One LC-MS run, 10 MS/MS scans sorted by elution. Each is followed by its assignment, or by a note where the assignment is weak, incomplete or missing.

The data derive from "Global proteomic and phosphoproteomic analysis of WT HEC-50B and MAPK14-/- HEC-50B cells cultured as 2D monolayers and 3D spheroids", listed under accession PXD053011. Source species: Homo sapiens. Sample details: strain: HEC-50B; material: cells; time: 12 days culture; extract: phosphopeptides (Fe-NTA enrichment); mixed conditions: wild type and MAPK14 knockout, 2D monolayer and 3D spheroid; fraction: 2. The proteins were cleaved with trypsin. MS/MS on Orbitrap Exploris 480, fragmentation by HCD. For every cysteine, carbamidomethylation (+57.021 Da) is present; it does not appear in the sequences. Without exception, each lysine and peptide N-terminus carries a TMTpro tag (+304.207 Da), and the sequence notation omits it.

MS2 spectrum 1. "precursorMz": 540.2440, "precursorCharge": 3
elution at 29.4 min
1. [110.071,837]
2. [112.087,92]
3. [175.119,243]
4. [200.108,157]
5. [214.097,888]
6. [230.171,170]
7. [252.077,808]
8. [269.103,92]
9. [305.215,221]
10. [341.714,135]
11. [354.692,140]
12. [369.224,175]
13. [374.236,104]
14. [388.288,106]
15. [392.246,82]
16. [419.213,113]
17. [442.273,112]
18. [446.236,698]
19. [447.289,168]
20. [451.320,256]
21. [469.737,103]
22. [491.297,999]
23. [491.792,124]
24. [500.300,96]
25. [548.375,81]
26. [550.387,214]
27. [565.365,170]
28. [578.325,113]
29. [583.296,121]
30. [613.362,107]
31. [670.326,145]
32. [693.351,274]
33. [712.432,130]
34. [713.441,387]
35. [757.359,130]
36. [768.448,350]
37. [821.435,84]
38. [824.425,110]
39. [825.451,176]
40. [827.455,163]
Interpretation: S(ph)FGDASSHPSSR
Conf.: very high
Molecular formula: C58[13C]7H101N18[15N]2O26P | Error: -0.5 ppm | Taxon: Homo sapiens
Peak assignments:
1. [110.071,837] "immonium H"
2. [112.087,92] "immonium R-NH3"
3. [175.119,243] "y1"
4. [200.108,157] "?"
5. [214.097,888] "?"
6. [230.171,170] "?"
7. [252.077,808] "?"
8. [269.103,92] "?"
9. [305.215,221] "intact tag"
10. [341.714,135] "?"
11. [354.692,140] "?"
12. [369.224,175] "?"
13. [374.236,104] "?"
14. [388.288,106] "?"
15. [392.246,82] "?"
16. [419.213,113] "?"
17. [442.273,112] "?"
18. [446.236,698] "y4"
19. [447.289,168] "?"
20. [451.320,256] "?"
21. [469.737,103] "?"
22. [491.297,999] "?"
23. [491.792,124] "?"
24. [500.300,96] "?"
25. [548.375,81] "?"
26. [550.387,214] "?"
27. [565.365,170] "?"
28. [578.325,113] "b3-H3PO4"
29. [583.296,121] "y5"
30. [613.362,107] "?"
31. [670.326,145] "y6"
32. [693.351,274] "b4-H3PO4"
33. [712.432,130] "?"
34. [713.441,387] "?"
35. [757.359,130] "y7"
36. [768.448,350] "?"
37. [821.435,84] "?"
38. [824.425,110] "?"
39. [825.451,176] "?"
40. [827.455,163] "?"

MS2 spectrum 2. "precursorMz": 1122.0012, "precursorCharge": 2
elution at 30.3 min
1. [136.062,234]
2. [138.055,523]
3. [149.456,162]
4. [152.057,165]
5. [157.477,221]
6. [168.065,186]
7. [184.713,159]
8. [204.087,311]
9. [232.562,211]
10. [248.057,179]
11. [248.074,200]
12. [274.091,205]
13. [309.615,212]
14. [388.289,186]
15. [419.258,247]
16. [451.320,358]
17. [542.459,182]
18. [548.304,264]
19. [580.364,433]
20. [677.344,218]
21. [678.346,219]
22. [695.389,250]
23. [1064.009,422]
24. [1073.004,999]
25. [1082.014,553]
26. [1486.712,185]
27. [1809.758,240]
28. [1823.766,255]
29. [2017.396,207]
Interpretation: NEETSEES(ph)QEDEK as its M+1 isotope
Conf.: very low
Not ruled out: NEETS(ph)EESQEDEK as its M+1 isotope, very low; NEET(ph)SEESQEDEK as its M+1 isotope, very low
Taxon: Homo sapiens
Peak assignments (top candidate):
1. [136.062,234] "?"
2. [138.055,523] "?"
3. [149.456,162] "?"
4. [152.057,165] "?"
5. [157.477,221] "?"
6. [168.065,186] "?"
7. [184.713,159] "?"
8. [204.087,311] "?"
9. [232.562,211] "?"
10. [248.057,179] "?"
11. [248.074,200] "?"
12. [274.091,205] "?"
13. [309.615,212] "?"
14. [388.289,186] "?"
15. [419.258,247] "b1"
16. [451.320,358] "y1"
17. [542.459,182] "?"
18. [548.304,264] "b2"
19. [580.364,433] "y2"
20. [677.344,218] "b3"
21. [678.346,219] "b3 isotope"
22. [695.389,250] "y3"
23. [1064.009,422] "?"
24. [1073.004,999] "?"
25. [1082.014,553] "?"
26. [1486.712,185] "?"
27. [1809.758,240] "?"
28. [1823.766,255] "?"
29. [2017.396,207] "?"

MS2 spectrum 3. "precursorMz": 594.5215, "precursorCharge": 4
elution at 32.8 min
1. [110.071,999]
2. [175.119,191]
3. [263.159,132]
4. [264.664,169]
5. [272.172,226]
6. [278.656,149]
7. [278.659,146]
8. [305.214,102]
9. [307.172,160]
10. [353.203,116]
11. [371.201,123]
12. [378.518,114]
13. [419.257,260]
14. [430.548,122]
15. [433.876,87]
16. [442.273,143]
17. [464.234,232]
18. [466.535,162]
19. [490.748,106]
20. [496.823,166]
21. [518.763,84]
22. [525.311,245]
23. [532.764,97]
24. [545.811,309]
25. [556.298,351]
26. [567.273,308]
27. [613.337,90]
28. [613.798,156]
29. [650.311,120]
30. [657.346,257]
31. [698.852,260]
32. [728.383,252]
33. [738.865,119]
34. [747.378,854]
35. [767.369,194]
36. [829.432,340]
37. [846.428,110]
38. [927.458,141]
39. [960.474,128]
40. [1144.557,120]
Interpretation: NHGQADHS(ph)PSMTATHFPR
Conf.: very high
Molecular formula: C91[13C]7H149N30[15N]2O33PS | Error: -1.3 ppm
Peak assignments:
1. [110.071,999] "immonium H"
2. [175.119,191] "y1"
3. [263.159,132] "?"
4. [264.664,169] "?"
5. [272.172,226] "y2"
6. [278.656,149] "y4++"
7. [278.659,146] "b2++"
8. [305.214,102] "intact tag"
9. [307.172,160] "b3++"
10. [353.203,116] "?"
11. [371.201,123] "b4++"
12. [378.518,114] "?"
13. [419.257,260] "b1"
14. [430.548,122] "?"
15. [433.876,87] "?"
16. [442.273,143] "?"
17. [464.234,232] "b6++"
18. [466.535,162] "?"
19. [490.748,106] "?"
20. [496.823,166] "?"
21. [518.763,84] "?"
22. [525.311,245] "?"
23. [532.764,97] "b7++"
24. [545.811,309] "?"
25. [556.298,351] "y4"
26. [567.273,308] "b8-H3PO4++"
27. [613.337,90] "b3"
28. [613.798,156] "?"
29. [650.311,120] "?"
30. [657.346,257] "y5"
31. [698.852,260] "?"
32. [728.383,252] "y6"
33. [738.865,119] "?"
34. [747.378,854] "?"
35. [767.369,194] "?"
36. [829.432,340] "y7"
37. [846.428,110] "?"
38. [927.458,141] "b6"
39. [960.474,128] "y8"
40. [1144.557,120] "y10"

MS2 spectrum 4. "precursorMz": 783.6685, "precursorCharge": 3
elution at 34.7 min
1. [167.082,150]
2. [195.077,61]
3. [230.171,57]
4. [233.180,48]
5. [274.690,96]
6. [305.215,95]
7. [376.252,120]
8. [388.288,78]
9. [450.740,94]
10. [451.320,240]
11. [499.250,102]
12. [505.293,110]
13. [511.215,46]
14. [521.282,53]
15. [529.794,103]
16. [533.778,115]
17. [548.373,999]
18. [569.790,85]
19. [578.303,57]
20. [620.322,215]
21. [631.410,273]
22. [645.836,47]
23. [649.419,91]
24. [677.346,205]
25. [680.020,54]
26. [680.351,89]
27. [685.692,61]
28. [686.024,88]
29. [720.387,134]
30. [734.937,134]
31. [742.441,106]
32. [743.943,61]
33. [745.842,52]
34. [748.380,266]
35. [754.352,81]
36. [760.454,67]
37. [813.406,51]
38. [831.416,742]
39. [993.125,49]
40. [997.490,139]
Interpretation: AEDGAT(ph)PS(ph)PSNET(ph)PK
Conf.: low
Not ruled out: AEDGAT(ph)PS(ph)PS(ph)NETPK, low
Taxon: Homo sapiens
Peak assignments (top candidate):
1. [167.082,150] "?"
2. [195.077,61] "?"
3. [230.171,57] "?"
4. [233.180,48] "?"
5. [274.690,96] "y2++"
6. [305.215,95] "intact tag"
7. [376.252,120] "b1"
8. [388.288,78] "?"
9. [450.740,94] "?"
10. [451.320,240] "y1"
11. [499.250,102] "?"
12. [505.293,110] "b2"
13. [511.215,46] "?"
14. [521.282,53] "?"
15. [529.794,103] "y7-H3PO4++"
16. [533.778,115] "?"
17. [548.373,999] "y2"
18. [569.790,85] "?"
19. [578.303,57] "?"
20. [620.322,215] "b3"
21. [631.410,273] "y3-H3PO4"
22. [645.836,47] "?"
23. [649.419,91] "?"
24. [677.346,205] "b4"
25. [680.020,54] "?"
26. [680.351,89] "?"
27. [685.692,61] "?"
28. [686.024,88] "?"
29. [720.387,134] "a5"
30. [734.937,134] "?"
31. [742.441,106] "?"
32. [743.943,61] "?"
33. [745.842,52] "?"
34. [748.380,266] "b5"
35. [754.352,81] "?"
36. [760.454,67] "y4-H3PO4"
37. [813.406,51] "?"
38. [831.416,742] "b6-H3PO4"
39. [993.125,49] "?"
40. [997.490,139] "?"

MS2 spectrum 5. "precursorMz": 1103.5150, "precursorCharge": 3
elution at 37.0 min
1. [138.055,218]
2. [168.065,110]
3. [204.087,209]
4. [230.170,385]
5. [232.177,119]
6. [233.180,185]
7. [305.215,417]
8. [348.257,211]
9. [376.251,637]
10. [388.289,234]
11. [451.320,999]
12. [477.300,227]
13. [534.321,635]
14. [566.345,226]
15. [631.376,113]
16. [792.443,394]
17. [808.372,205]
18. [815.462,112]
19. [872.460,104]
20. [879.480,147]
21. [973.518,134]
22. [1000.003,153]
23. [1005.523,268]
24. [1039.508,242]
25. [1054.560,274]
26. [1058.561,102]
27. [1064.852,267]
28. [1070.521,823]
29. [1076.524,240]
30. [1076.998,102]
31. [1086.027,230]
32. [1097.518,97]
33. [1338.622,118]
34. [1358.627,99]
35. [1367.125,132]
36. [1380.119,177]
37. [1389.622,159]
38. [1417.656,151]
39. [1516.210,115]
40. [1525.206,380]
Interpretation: ATGPPSQNS(ph)NIGTGRGSEGDCSPEDK as its M+2 isotope
Conf.: very low
Not ruled out: ATGPPSQN(deam)S(ph)NIGTGRGSEGDCSPEDK as its M+1 isotope, very low; ATGPPSQNS(ph)N(deam)IGTGRGSEGDCSPEDK as its M+1 isotope, very low; ATGPPSQNSNIGTGRGS(ph)EGDCSPEDK as its M+2 isotope, very low
Peak assignments (top candidate):
1. [138.055,218] "?"
2. [168.065,110] "?"
3. [204.087,209] "?"
4. [230.170,385] "?"
5. [232.177,119] "?"
6. [233.180,185] "?"
7. [305.215,417] "intact tag"
8. [348.257,211] "a1"
9. [376.251,637] "b1"
10. [388.289,234] "?"
11. [451.320,999] "y1"
12. [477.300,227] "b2"
13. [534.321,635] "b3"
14. [566.345,226] "y2"
15. [631.376,113] "b4"
16. [792.443,394] "y4"
17. [808.372,205] "?"
18. [815.462,112] "b6"
19. [872.460,104] "?"
20. [879.480,147] "y5"
21. [973.518,134] "?"
22. [1000.003,153] "?"
23. [1005.523,268] "?"
24. [1039.508,242] "y6"
25. [1054.560,274] "?"
26. [1058.561,102] "?"
27. [1064.852,267] "?"
28. [1070.521,823] "?"
29. [1076.524,240] "?"
30. [1076.998,102] "b19++"
31. [1086.027,230] "?"
32. [1097.518,97] "?"
33. [1338.622,118] "b10"
34. [1358.627,99] "?"
35. [1367.125,132] "?"
36. [1380.119,177] "?"
37. [1389.622,159] "?"
38. [1417.656,151] "?"
39. [1516.210,115] "?"
40. [1525.206,380] "?"

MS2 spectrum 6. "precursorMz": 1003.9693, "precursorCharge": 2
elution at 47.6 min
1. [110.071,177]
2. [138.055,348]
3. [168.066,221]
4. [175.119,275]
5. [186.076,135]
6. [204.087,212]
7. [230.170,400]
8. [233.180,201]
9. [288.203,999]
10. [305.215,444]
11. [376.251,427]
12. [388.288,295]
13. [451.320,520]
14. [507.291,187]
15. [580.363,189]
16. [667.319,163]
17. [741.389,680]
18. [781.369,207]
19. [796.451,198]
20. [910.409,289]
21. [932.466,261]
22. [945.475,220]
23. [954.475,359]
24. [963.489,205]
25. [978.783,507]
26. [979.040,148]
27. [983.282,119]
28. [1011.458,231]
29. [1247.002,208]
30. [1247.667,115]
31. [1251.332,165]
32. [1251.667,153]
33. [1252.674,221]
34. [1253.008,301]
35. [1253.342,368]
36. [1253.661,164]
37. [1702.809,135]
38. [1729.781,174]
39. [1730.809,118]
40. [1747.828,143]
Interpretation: AMCNETTS(ph)FEK as its M+1 isotope
Conf.: high
Molecular formula: C69[13C]14H135N16[15N]4O30PS2 | Taxon: Homo sapiens
Peak assignments:
1. [110.071,177] "?"
2. [138.055,348] "?"
3. [168.066,221] "?"
4. [175.119,275] "?"
5. [186.076,135] "?"
6. [204.087,212] "?"
7. [230.170,400] "?"
8. [233.180,201] "?"
9. [288.203,999] "?"
10. [305.215,444] "intact tag"
11. [376.251,427] "b1"
12. [388.288,295] "?"
13. [451.320,520] "y1"
14. [507.291,187] "b2"
15. [580.363,189] "y2"
16. [667.319,163] "b3"
17. [741.389,680] "?"
18. [781.369,207] "b4"
19. [796.451,198] "y4-H3PO4"
20. [910.409,289] "b5"
21. [932.466,261] "?"
22. [945.475,220] "?"
23. [954.475,359] "parent-H3PO4++"
24. [963.489,205] "?"
25. [978.783,507] "?"
26. [979.040,148] "?"
27. [983.282,119] "?"
28. [1011.458,231] "b6"
29. [1247.002,208] "?"
30. [1247.667,115] "?"
31. [1251.332,165] "?"
32. [1251.667,153] "?"
33. [1252.674,221] "?"
34. [1253.008,301] "?"
35. [1253.342,368] "?"
36. [1253.661,164] "?"
37. [1702.809,135] "?"
38. [1729.781,174] "?"
39. [1730.809,118] "?"
40. [1747.828,143] "?"

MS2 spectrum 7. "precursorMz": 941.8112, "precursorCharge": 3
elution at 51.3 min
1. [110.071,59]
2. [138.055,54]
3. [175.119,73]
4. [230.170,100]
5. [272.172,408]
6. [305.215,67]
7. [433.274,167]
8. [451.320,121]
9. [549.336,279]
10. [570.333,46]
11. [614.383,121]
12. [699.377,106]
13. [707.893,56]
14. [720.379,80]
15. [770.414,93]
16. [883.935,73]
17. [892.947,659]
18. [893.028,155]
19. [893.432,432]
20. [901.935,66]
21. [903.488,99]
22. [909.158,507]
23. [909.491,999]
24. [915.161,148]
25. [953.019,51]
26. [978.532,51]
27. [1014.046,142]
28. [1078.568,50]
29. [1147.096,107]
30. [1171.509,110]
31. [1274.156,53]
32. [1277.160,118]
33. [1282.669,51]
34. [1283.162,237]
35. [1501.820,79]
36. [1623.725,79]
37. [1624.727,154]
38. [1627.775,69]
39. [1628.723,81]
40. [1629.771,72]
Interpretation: QHEAPSNRPLN(deam)ELLTPQGPS(ph)PR
Conf.: moderate
Not ruled out: QHEAPSN(deam)RPLNELLTPQGPS(ph)PR, very low
Taxon: Homo sapiens
Peak assignments (top candidate):
1. [110.071,59] "immonium H"
2. [138.055,54] "?"
3. [175.119,73] "y1"
4. [230.170,100] "?"
5. [272.172,408] "y2"
6. [305.215,67] "intact tag"
7. [433.274,167] "b1"
8. [451.320,121] "?"
9. [549.336,279] "?"
10. [570.333,46] "b2"
11. [614.383,121] "?"
12. [699.377,106] "b3"
13. [707.893,56] "?"
14. [720.379,80] "y7-H3PO4"
15. [770.414,93] "b4"
16. [883.935,73] "?"
17. [892.947,659] "?"
18. [893.028,155] "?"
19. [893.432,432] "?"
20. [901.935,66] "?"
21. [903.488,99] "?"
22. [909.158,507] "parent-H3PO4+++"
23. [909.491,999] "parent-H3PO4+++ isotope"
24. [915.161,148] "?"
25. [953.019,51] "b14++"
26. [978.532,51] "?"
27. [1014.046,142] "y19-H3PO4++"
28. [1078.568,50] "y20-H3PO4++"
29. [1147.096,107] "y21-H3PO4++"
30. [1171.509,110] "?"
31. [1274.156,53] "?"
32. [1277.160,118] "?"
33. [1282.669,51] "?"
34. [1283.162,237] "?"
35. [1501.820,79] "?"
36. [1623.725,79] "?"
37. [1624.727,154] "?"
38. [1627.775,69] "?"
39. [1628.723,81] "?"
40. [1629.771,72] "?"

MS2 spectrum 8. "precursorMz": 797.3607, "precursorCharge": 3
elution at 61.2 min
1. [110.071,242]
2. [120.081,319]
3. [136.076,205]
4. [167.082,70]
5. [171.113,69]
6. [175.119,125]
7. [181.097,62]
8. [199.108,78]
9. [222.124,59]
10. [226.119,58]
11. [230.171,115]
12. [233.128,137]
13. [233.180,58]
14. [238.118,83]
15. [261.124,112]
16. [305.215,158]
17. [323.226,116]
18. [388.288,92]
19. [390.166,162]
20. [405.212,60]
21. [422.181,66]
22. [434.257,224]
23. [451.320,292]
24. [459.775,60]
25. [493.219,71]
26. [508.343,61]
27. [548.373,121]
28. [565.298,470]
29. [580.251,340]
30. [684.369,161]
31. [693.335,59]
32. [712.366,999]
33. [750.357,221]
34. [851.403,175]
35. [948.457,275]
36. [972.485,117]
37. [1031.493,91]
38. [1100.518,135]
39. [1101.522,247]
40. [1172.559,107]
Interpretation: EMFPYEAST(ph)PTGISASCR as its M+2 isotope
Conf.: high
Not ruled out: EMFPYEAS(ph)TPTGISASCR as its M+2 isotope, very low
Molecular formula: C93[13C]7H156N23[15N]2O36PS2 | Taxon: Homo sapiens
Peak assignments (top candidate):
1. [110.071,242] "?"
2. [120.081,319] "immonium F"
3. [136.076,205] "immonium Y"
4. [167.082,70] "?"
5. [171.113,69] "GI internal"
6. [175.119,125] "y1"
7. [181.097,62] "PT-H2O internal"
8. [199.108,78] "PT internal"
9. [222.124,59] "?"
10. [226.119,58] "?"
11. [230.171,115] "?"
12. [233.128,137] "PY-CO internal"
13. [233.180,58] "?"
14. [238.118,83] "?"
15. [261.124,112] "PY internal"
16. [305.215,158] "intact tag"
17. [323.226,116] "?"
18. [388.288,92] "?"
19. [390.166,162] "PYE internal"
20. [405.212,60] "?"
21. [422.181,66] "y3"
22. [434.257,224] "b1"
23. [451.320,292] "?"
24. [459.775,60] "?"
25. [493.219,71] "y4"
26. [508.343,61] "?"
27. [548.373,121] "?"
28. [565.298,470] "b2"
29. [580.251,340] "y5"
30. [684.369,161] "a3"
31. [693.335,59] "y6"
32. [712.366,999] "b3"
33. [750.357,221] "y7"
34. [851.403,175] "y8"
35. [948.457,275] "y9"
36. [972.485,117] "b5"
37. [1031.493,91] "y10-H3PO4"
38. [1100.518,135] "?"
39. [1101.522,247] "b6"
40. [1172.559,107] "b7"

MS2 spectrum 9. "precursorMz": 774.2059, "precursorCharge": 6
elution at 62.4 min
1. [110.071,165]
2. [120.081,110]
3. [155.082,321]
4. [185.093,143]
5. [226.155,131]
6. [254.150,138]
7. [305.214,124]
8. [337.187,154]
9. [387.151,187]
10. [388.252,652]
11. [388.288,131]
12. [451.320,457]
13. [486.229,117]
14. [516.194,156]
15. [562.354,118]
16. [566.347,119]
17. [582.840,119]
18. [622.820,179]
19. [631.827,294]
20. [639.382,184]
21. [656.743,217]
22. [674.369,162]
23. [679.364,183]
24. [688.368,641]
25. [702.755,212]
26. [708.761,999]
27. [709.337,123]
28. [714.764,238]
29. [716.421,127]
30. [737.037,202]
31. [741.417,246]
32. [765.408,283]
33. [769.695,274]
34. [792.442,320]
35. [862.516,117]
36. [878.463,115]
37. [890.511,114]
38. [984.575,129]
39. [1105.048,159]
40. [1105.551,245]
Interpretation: T(ph)PPRDLPTIPGVTSPSSDEPPMEASQSHLRNS(ph)PEDK as its M+2 isotope
Conf.: very low
Not ruled out: T(ph)PPRDLPTIPGVTS(ph)PSSDEPPMEASQSHLRNSPEDK as its M+2 isotope, very low; T(ph)PPRDLPTIPGVTSPSSDEPPMEASQS(ph)HLRNSPEDK as its M+2 isotope, very low; T(ph)PPRDLPTIPGVTSPSSDEPPMEAS(ph)QSHLRNSPEDK as its M+2 isotope, very low
Peak assignments (top candidate):
1. [110.071,165] "immonium H"
2. [120.081,110] "?"
3. [155.082,321] "?"
4. [185.093,143] "?"
5. [226.155,131] "?"
6. [254.150,138] "PGV internal"
7. [305.214,124] "intact tag"
8. [337.187,154] "?"
9. [387.151,187] "PSSD internal"
10. [388.252,652] "?"
11. [388.288,131] "?"
12. [451.320,457] "y1"
13. [486.229,117] "b1"
14. [516.194,156] "PSSDE internal"
15. [562.354,118] "?"
16. [566.347,119] "y2"
17. [582.840,119] "b8-H3PO4++"
18. [622.820,179] "b8-H2O++"
19. [631.827,294] "b8++"
20. [639.382,184] "b9-H3PO4++"
21. [656.743,217] "?"
22. [674.369,162] "?"
23. [679.364,183] "b9-H2O++"
24. [688.368,641] "b9++"
25. [702.755,212] "?"
26. [708.761,999] "?"
27. [709.337,123] "?"
28. [714.764,238] "?"
29. [716.421,127] "b11-H3PO4++"
30. [737.037,202] "?"
31. [741.417,246] "?"
32. [765.408,283] "b11++"
33. [769.695,274] "y17+++"
34. [792.442,320] "y4"
35. [862.516,117] "?"
36. [878.463,115] "?"
37. [890.511,114] "?"
38. [984.575,129] "?"
39. [1105.048,159] "y17-H3PO4++"
40. [1105.551,245] "y17-H3PO4++ isotope"

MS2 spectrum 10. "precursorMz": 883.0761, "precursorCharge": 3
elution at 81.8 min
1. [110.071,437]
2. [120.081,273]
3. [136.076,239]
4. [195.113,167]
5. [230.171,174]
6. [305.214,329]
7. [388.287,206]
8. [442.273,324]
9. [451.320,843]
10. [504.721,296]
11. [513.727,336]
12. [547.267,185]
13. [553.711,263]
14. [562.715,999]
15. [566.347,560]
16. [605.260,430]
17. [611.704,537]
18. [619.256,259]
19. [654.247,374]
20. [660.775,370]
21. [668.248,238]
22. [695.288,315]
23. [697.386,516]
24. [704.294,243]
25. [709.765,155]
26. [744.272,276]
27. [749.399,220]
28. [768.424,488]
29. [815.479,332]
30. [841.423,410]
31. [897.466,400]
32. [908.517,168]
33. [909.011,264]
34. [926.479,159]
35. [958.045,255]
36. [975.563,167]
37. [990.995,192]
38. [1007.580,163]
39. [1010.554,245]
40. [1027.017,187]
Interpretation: HSS(ph)EDS(ph)DITSLIEAMDK as its M+1 isotope
Conf.: very low
Not ruled out: HS(ph)SEDS(ph)DITSLIEAMDK as its M+1 isotope, very low; HS(ph)S(ph)EDSDITSLIEAMDK as its M+1 isotope, very low
Taxon: Homo sapiens
Peak assignments (top candidate):
1. [110.071,437] "immonium H"
2. [120.081,273] "?"
3. [136.076,239] "?"
4. [195.113,167] "?"
5. [230.171,174] "?"
6. [305.214,329] "intact tag"
7. [388.287,206] "?"
8. [442.273,324] "b1"
9. [451.320,843] "y1"
10. [504.721,296] "?"
11. [513.727,336] "?"
12. [547.267,185] "?"
13. [553.711,263] "?"
14. [562.715,999] "b7-H3PO4++"
15. [566.347,560] "y2"
16. [605.260,430] "?"
17. [611.704,537] "b7++"
18. [619.256,259] "b8-H3PO4++"
19. [654.247,374] "?"
20. [660.775,370] "?"
21. [668.248,238] "b8++"
22. [695.288,315] "?"
23. [697.386,516] "y3"
24. [704.294,243] "?"
25. [709.765,155] "b9-H2O++"
26. [744.272,276] "?"
27. [749.399,220] "?"
28. [768.424,488] "y4"
29. [815.479,332] "?"
30. [841.423,410] "?"
31. [897.466,400] "y5"
32. [908.517,168] "?"
33. [909.011,264] "?"
34. [926.479,159] "?"
35. [958.045,255] "?"
36. [975.563,167] "?"
37. [990.995,192] "?"
38. [1007.580,163] "?"
39. [1010.554,245] "y6"
40. [1027.017,187] "?"